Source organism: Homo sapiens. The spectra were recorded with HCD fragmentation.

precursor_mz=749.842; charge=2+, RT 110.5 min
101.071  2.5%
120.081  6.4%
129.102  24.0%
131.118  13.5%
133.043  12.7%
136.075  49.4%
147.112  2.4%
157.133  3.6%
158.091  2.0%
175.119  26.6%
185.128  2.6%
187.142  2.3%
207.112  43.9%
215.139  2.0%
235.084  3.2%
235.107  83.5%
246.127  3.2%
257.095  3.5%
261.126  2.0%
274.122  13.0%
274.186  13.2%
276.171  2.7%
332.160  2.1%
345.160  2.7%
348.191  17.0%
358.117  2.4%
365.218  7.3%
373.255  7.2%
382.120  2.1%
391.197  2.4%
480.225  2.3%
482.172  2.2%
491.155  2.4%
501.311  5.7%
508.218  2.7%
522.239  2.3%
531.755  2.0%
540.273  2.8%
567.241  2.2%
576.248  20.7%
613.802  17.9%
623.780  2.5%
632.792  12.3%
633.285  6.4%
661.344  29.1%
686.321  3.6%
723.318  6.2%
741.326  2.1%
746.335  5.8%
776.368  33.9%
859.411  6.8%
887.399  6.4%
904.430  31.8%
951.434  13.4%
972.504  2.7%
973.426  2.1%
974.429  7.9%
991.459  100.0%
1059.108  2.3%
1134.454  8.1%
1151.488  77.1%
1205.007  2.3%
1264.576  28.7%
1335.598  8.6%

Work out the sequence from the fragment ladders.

The 2+ precursor ion, m/z 749.842, has neutral mass 1497.669 Da.

y ions in order from the C-terminus, measured from water plus a proton (19.018):
y1 175.119: +156.101 = R
y2 274.186: +99.067 = V
y3 373.255: +99.069 = V
y4 501.311: +128.056 = Q
y5 661.344: +160.033 = C(+57.02)
y6 776.368: +115.024 = D
y7 904.430: +128.062 = Q
y8 991.459: +87.029 = S
y9 1151.488: +160.029 = C(+57.02)
y10 1264.576: +113.088 = L/I
y11 1335.598: +71.022 = A
The gap from the last y ion to the whole peptide (MH+) is 163.08, which corresponds to Y

The b ions, taken from the N-terminus, build up from a proton (1.007):
b2 235.107: +234.100 = tentatively A + Y, or F + S, or H + P, order unknown
b3 348.191: +113.084 = L/I
b4 508.218: +160.027 = C(+57.02)
b6 723.318: +215.100 = tentatively N + T, or Q + S, order unknown

Match: YALC(cam)SQDC(cam)QVVR, calculated mass 1497.670 Da. The masses do not tell L from I, so that choice is not read from the ladders.

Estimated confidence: 99%
Explained peaks: y_1 (175.119), y_2 (274.186), y_3 (373.255), y_4 (501.311), y_5 (661.344), y_6 (776.368), y_7 (904.430), y_8 (991.459), y_9 (1151.488), y_9++ (576.248), y_10 (1264.576), y_10++ (632.792), y_11 (1335.598), b_2 (235.107), b_3 (348.191), b_4 (508.218), b_6 (723.318), y_1-NH3 (158.091), y_7-NH3 (887.399), y_8-NH3 (974.429), y_9-NH3 (1134.454), y_9-H2O++ (567.241), y_10-H2O++ (623.780), a_2 (207.112), a_4 (480.225), precursor-NH3++ (741.326), int(AL-CO) (157.133), int(AL) (185.128), int(LC(cam)-CO) (246.127), int(LC(cam)) (274.122), int(ALC(cam)) (345.160), int(C(cam)SQD) (491.155), immonium Q (101.071), immonium C(cam) (133.043), immonium Y (136.075)